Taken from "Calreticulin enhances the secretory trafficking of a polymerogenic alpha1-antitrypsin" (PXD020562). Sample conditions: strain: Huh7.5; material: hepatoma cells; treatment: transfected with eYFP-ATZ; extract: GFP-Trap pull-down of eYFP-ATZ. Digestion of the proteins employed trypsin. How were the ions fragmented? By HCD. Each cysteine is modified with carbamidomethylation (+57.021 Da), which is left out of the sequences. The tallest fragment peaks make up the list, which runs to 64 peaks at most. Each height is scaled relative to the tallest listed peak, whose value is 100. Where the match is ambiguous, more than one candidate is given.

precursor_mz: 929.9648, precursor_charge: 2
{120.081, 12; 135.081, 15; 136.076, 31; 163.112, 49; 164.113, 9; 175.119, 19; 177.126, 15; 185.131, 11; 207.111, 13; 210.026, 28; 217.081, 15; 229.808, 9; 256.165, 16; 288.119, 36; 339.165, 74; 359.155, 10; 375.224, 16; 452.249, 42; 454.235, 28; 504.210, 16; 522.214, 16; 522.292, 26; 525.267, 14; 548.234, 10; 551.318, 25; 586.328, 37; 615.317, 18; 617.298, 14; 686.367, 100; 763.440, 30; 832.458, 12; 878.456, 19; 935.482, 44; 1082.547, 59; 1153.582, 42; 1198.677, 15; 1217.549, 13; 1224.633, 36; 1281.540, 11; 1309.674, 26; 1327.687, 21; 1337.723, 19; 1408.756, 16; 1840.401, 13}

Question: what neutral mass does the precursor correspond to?
The value is 1857.915 Da, the product of (m/z − 1.00728) and 2.

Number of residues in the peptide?
18 residues long.

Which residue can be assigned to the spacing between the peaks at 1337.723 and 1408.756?
The gap is 71.033, which matches alanine (A), residue mass 71.037.

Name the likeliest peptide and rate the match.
{"AYSEALAAFGN[Deamidated]GALFVEK": "98%"}

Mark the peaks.
mz,ion
375.224,y3
522.292,y4
763.440,y7
878.456,y8
935.482,y9
1082.547,y10
1153.582,y11
1224.633,y12
1337.723,y13
1408.756,y14
522.214,b5
504.210,b5-H2O
617.298,b6-H2O
207.111,a2
256.165,internal-ALA
288.119,internal-SEA
120.081,imm(F)
136.076,imm(Y)

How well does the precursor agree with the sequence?
Error +0.1 ppm vs. calculated m/z 929.9647.

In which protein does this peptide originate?
Pyruvate carboxylase, mitochondrial (PC, P11498), residues 220 to 237.

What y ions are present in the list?
y3, y4, y7, y8, y9, y10, y11, y12, y13 and y14.